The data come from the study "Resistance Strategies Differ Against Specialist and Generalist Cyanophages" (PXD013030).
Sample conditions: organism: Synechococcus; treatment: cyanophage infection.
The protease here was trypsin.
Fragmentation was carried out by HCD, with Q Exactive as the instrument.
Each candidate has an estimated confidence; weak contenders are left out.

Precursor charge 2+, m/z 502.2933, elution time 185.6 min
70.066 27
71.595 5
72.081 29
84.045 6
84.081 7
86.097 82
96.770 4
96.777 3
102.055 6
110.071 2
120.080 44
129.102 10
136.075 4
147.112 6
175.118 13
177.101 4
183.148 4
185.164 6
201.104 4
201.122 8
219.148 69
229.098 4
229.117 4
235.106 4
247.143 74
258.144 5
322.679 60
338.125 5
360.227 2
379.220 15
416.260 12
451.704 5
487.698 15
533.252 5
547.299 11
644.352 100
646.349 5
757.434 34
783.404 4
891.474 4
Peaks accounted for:
ion	m/z
immonium P	70.07
immonium V	72.08
immonium L/I	86.10
immonium F	120.08
y1	175.12
int PM-CO	201.10
a2	219.15
int PM	229.10
b2	247.14
y6++	322.68
b3	360.23
y7++	379.22
y4	416.26
y5	547.30
y6	644.35
y7	757.43
Top hit: FVLPMAIGR (confidence 99%)
Error: +3.6 ppm; Intensity explained: 82%; Bond coverage: 5 of 8; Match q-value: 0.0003; Order not fixed by the main ion series: F1-V2, A6-G8